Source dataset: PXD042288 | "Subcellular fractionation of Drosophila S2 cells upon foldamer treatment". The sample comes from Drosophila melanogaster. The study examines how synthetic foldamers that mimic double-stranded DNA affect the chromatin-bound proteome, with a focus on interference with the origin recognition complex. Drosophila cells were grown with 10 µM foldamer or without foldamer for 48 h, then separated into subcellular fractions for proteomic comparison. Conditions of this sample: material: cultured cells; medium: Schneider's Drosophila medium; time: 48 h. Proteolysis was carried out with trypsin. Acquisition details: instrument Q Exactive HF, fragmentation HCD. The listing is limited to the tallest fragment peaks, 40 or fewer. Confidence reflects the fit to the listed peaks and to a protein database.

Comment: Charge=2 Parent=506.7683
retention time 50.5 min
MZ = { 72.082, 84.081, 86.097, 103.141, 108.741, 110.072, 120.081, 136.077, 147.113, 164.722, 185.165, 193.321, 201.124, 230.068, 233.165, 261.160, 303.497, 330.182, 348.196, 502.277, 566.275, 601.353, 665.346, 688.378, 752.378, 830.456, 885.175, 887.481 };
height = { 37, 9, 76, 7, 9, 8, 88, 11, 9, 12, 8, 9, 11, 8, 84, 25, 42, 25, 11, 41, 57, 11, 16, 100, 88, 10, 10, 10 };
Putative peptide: FLSVPM(ox)FR 0.90
Modifications: oxidation on M6; Chemical formula: C48H73N11O11S; Calculated mass: 1011.5212 Da; Share of listed intensity explained: 79%; Bond coverage: 3 of 7; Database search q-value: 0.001; Protein: Exportin-1 (emb, Q9TVM2); Location: 251-258; Protein's organism: Drosophila melanogaster; Precursor neutral mass: 1011.522 Da; Residues whose order the peaks leave open: F1-L2, P5-R8
Fragment assignments: y6-CH4SO 688.38, y6 752.38, F immonium 120.08, a2 233.17, L/I immonium 86.10, y4 566.28, y4-CH4SO 502.28, V immonium 72.08, b2 261.16, b3-H2O 330.18, y5 665.35, internal-LS 201.12, b3 348.20